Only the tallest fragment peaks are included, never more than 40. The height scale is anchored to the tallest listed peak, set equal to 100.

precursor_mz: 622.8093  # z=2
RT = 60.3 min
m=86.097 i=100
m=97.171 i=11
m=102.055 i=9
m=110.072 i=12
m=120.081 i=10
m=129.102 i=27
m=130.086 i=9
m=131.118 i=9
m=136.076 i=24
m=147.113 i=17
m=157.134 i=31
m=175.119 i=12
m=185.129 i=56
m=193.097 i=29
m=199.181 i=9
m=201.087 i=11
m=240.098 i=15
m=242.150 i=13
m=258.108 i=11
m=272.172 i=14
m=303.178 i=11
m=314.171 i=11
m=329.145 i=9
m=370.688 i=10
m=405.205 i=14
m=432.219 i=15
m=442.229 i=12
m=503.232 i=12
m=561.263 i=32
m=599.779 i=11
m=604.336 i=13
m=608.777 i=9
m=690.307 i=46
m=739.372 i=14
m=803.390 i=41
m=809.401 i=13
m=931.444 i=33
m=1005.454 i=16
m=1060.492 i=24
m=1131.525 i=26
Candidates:
1) IAEQLEEEQR: 0.99
Mods: none | Chemical formula: C51H85N15O21 | Theoretical neutral mass: 1243.6044 Da | Explained intensity: 65% | Bond coverage: 9 of 9 | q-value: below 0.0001 | Protein's organism: Drosophila melanogaster | Precursor neutral mass: 1243.604 Da | Order taken from the database: none
Interpreted peaks:
86.097  imm. L/I
102.055  imm. E
157.134  a2+
175.119  y1+
185.129  b2+
201.087  int. AE
240.098  int. EQ-H2O
242.150  int. QL
258.108  int. EQ
303.178  y2+
314.171  b3+
329.145  int. AEQ
432.219  y3+
442.229  b4+
561.263  y4+
690.307  y5+
803.390  y6+
931.444  y7+
1060.492  y8+
1131.525  y9+

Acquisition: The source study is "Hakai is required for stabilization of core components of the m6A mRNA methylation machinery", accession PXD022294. Sample source (organism): Drosophila melanogaster. Sample conditions: strain: S2R+; material: cells; genotype: control knockdown (lacZ dsRNA). The protein sample was treated with trypsin for digestion. Setup: Q Exactive Plus, HCD.